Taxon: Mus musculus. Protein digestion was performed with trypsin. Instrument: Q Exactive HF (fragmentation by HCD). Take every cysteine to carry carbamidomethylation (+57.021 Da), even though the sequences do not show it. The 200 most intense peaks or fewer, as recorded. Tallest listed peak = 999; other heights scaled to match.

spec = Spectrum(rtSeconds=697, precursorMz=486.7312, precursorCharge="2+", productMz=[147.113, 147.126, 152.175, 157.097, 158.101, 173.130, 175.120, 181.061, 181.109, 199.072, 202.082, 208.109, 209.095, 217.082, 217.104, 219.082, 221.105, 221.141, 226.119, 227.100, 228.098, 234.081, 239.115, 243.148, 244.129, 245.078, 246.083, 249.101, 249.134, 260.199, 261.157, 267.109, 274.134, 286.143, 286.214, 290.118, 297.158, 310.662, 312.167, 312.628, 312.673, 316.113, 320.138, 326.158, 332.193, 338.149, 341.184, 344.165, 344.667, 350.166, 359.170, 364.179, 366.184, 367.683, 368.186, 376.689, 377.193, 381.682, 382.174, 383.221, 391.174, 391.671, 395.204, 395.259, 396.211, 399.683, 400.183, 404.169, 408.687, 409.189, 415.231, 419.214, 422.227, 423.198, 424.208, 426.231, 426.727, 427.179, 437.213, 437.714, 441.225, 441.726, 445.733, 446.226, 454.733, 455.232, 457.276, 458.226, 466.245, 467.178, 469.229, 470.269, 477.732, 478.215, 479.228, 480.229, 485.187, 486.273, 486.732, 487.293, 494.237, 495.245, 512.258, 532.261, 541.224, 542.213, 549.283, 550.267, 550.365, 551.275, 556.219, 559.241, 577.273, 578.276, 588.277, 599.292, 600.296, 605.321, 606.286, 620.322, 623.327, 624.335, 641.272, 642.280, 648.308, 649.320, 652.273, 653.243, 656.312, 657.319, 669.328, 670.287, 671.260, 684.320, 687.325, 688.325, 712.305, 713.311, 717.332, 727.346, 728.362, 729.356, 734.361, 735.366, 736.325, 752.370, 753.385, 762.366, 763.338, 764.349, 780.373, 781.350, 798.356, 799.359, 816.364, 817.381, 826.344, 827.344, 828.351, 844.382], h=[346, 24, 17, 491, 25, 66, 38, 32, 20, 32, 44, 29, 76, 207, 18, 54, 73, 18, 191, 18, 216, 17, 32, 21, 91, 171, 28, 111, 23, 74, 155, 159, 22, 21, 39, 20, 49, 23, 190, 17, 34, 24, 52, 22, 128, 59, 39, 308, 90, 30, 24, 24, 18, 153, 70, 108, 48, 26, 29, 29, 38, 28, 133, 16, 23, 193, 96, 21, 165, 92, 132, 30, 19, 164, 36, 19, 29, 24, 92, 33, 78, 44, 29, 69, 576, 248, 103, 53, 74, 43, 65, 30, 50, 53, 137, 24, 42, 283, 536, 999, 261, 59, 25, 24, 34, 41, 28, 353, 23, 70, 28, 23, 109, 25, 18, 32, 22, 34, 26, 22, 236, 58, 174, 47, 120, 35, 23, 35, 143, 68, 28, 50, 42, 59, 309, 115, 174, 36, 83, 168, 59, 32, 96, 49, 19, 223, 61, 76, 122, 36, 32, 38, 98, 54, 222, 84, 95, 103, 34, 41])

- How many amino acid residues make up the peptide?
  Length: 9 residues.

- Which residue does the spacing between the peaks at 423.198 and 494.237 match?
  Spacing 71.039 -> alanine (A), residue mass 71.037.

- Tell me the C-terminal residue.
  K, that is, lysine.

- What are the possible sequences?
  GVEHAM[Oxidation]ANK
Conf.: almost certain
Runners-up: none

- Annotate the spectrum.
  147.113 [y1], 157.097 [b2], 158.101 [b2 M+1], 244.129 [y2-NH3], 261.157 [y2], 286.143 [b3], 290.118 [int AM[Oxidation]A], 312.167 [y6-CH4SO^2], 332.193 [y3], 344.165 [y6^2], 344.667 [y6^2 M+1], 376.689 [y7-CH4SO^2], 377.193 [y7-CH4SO^2 M+1], 395.204 [a4], 396.211 [a4 M+1], 399.683 [y7-H2O^2], 400.183 [y7-H2O^2 M+1], 408.687 [y7^2], 409.189 [y7^2 M+1], 415.231 [y4-CH4SO], 423.198 [b4], 437.213 [int VEHA], 454.733 [precursor-CH4SO^2], 455.232 [precursor-CH4SO^2 M+1], 458.226 [y8^2], 466.245 [a5], 477.732 [precursor-H2O^2], 478.215 [precursor-NH3^2], 479.228 [y4], 480.229 [y4 M+1], 486.732 [precursor^2], 494.237 [b5], 495.245 [b5 M+1], 550.267 [y5], 551.275 [y5 M+1], 577.273 [b6-CH4SO], 578.276 [b6-CH4SO M+1], 623.327 [y6-CH4SO], 624.335 [y6-CH4SO M+1], 641.272 [b6], 642.280 [b6 M+1], 648.308 [b7-CH4SO], 687.325 [y6], 688.325 [y6 M+1], 712.305 [b7], 713.311 [b7 M+1], 752.370 [y7-CH4SO], 798.356 [y7-H2O], 799.359 [y7-H2O M+1], 816.364 [y7], 826.344 [b8]

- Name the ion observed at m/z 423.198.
  What appears at m/z 423.198 is b4, namely the first 4 residues (GVEH), charge 1+.

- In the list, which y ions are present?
  y1, y2, y3, y4, y5, y6, y7 and y8.